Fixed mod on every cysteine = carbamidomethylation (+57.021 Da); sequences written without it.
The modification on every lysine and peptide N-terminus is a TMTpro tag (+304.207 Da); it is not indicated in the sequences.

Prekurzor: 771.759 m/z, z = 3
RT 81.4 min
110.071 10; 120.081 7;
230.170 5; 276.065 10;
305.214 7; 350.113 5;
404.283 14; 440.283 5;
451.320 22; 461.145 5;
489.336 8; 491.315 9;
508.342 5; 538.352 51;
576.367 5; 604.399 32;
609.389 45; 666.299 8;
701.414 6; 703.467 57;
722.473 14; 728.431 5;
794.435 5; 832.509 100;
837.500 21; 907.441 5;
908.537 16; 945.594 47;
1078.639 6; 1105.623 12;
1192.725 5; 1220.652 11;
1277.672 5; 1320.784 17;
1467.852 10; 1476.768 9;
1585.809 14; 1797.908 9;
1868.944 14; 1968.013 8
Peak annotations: 276.065: int. CD, 305.214: cleaved tag, 404.283: b1+, 451.320: y1+, 461.145: int. CDGQ, 491.315: b2+, 538.352: y2+, 604.399: b3+, 609.389: y3+, 703.467: b4+, 722.473: y4+, 832.509: b5+, 837.500: y5+, 908.537: y6+, 945.594: b6+, 1105.623: b7+, 1220.652: b8+, 1277.672: b9+, 1476.768: b11+
Proposed sequence: VSLVELCDGQADLASK
P(correct): 99%
Modifications: only the fixed ones | Elemental formula: C87[13C]14H171N21[15N]4O33S | Share of listed intensity explained: 75% | Measured neutral mass: 2312.255 Da | Residues whose order the peaks leave open: none

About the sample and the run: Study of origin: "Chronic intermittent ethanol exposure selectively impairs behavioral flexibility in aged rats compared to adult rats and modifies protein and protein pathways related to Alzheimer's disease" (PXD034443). Sample: Rattus norvegicus. The proteins had been digested by trypsin. Acquisition was done on Q Exactive HF.